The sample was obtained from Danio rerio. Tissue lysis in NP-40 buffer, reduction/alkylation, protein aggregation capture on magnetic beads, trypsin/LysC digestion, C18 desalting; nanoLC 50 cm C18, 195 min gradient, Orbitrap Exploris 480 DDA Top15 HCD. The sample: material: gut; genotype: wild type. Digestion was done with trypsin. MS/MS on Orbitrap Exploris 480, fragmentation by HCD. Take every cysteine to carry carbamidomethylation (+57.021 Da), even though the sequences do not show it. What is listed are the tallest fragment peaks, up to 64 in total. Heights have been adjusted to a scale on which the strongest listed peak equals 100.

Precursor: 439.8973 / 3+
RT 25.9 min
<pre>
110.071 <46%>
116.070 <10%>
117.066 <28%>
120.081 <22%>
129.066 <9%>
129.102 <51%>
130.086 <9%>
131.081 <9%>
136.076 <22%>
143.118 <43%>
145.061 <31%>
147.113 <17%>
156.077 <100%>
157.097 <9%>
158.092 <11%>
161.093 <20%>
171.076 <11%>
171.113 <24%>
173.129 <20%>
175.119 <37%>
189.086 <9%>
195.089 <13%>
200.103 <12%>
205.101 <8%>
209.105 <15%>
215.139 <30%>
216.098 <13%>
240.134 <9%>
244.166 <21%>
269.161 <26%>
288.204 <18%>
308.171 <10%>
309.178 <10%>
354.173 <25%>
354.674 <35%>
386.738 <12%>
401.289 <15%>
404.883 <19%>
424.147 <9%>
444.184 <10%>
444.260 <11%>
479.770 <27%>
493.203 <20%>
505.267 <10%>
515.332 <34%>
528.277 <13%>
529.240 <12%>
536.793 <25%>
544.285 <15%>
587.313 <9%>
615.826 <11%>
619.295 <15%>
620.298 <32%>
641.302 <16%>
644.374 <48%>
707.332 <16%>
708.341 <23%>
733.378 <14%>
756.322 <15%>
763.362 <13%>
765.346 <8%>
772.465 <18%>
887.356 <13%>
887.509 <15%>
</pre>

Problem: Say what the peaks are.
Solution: [(175.12, "y1 +R"), (288.20, "y2 +I"), (401.29, "y3 +L"), (515.33, "y4 +N"), (644.37, "y5 +E"), (772.47, "y6 +K"), (386.74, "y6²⁺"), (479.77, "y8²⁺ +AD"), (536.79, "y9²⁺ +N"), (587.31, "y10²⁺ +T"), (615.83, "y11²⁺ +G"), (145.06, "b2 +SG"), (158.09, "y1-NH3"), (528.28, "y9-NH3²⁺"), (117.07, "a2")]

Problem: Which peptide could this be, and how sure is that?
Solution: SGTNADKENLIR, near certain, 99%

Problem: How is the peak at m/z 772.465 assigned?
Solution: For m/z 772.465, the assignment is y6: the last 6 residues (KENLIR), charge 1+.

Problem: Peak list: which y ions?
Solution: y1, y2, y3, y4, y5, y6, y8, y9, y10 and y11.

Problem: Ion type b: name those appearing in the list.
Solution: b2.